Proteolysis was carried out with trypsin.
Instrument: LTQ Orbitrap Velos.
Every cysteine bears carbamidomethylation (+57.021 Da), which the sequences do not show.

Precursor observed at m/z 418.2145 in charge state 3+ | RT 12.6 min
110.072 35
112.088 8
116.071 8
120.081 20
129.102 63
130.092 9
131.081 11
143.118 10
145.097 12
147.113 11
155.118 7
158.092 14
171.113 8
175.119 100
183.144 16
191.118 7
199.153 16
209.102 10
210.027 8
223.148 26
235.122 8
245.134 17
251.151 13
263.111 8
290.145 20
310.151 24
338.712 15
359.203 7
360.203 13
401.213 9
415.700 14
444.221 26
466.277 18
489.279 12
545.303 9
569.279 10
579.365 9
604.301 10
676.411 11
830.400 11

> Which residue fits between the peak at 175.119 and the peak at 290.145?
The separation is 115.026, consistent with aspartate (D) at residue mass 115.027.

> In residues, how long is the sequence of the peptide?
Residues: 11.

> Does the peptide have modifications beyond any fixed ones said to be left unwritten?
No, nothing to report.

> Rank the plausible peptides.
TAHIPEDAKDR, secure

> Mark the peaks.
y(1) 175.119; y(2) 290.145; y(4) 489.279; y(5) 604.301; y(7) 830.400; y(7)²⁺ 415.700; b(3) 310.151; y(1)-NH3 158.092; y(3)-NH3 401.213; a(2) 145.097; imm(H) 110.072; imm(R-NH3) 112.088

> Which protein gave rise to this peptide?
Retinol-binding protein 3 (Rbp3, P49194), residues 998 to 1008.